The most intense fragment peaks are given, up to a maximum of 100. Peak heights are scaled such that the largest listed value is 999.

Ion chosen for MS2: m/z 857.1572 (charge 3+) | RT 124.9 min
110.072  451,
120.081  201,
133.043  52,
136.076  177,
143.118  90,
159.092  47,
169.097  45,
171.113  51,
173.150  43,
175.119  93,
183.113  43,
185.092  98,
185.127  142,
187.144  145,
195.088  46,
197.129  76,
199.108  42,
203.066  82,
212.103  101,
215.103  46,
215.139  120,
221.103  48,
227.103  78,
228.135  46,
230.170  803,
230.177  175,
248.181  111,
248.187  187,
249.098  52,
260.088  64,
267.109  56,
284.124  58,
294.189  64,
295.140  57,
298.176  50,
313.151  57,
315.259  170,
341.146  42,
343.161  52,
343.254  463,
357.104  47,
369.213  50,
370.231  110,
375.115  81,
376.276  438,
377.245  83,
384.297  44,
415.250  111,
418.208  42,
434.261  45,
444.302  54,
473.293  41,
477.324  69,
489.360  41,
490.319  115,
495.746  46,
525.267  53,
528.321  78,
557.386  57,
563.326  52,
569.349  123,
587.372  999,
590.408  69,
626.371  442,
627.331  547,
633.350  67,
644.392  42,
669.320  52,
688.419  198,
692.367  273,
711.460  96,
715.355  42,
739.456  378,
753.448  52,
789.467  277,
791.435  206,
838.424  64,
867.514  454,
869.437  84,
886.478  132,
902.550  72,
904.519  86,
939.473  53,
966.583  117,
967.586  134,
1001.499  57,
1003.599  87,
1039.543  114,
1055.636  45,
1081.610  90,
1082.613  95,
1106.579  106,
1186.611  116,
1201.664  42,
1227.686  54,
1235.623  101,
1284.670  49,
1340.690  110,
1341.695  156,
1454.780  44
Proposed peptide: [+229.1629]-IPEGIQVDSDGLITITTPNK[+229.1629]
Certainty: 99%
Theoretical neutral mass: 2568.4416 Da | Precursor error: +3.2 ppm | Explained intensity: 50% | Protein match: Elongation factor-like GTPase 1 (EFL1, Q7Z2Z2) | Residues: 728-747 | Residues whose order the peaks leave open: P2-E3, S9-G11
Assignments: 376.276 [y1], 490.319 [y2], 587.372 [y3], 294.189 [y3^2], 688.419 [y4], 789.467 [y5], 902.550 [y6], 1003.599 [y7], 343.254 [b1], 569.349 [b3], 626.371 [b4], 739.456 [b5], 867.514 [b6], 966.583 [b7], 1081.610 [b8], 1340.690 [b11], 473.293 [y2-NH3], 315.259 [a1], 711.460 [a5], 260.088 [int(SDG)], 284.124 [int(PEG)], 295.140 [int(TPN-H2O)], 313.151 [int(TPN)], 343.161 [int(QVD)], 375.115 [int(DSDG)], 525.267 [int(PEGIQ)], 230.170 [whole tag], 967.586 [b7+i], 1082.613 [b8+i], 1341.695 [b11+i]

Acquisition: Sample from Homo sapiens. Sample conditions: run type: fraction series; material: cells; fraction: 5. Digestion was done with trypsin. Instrument used: Q Exactive HF. Fragmentation used: HCD.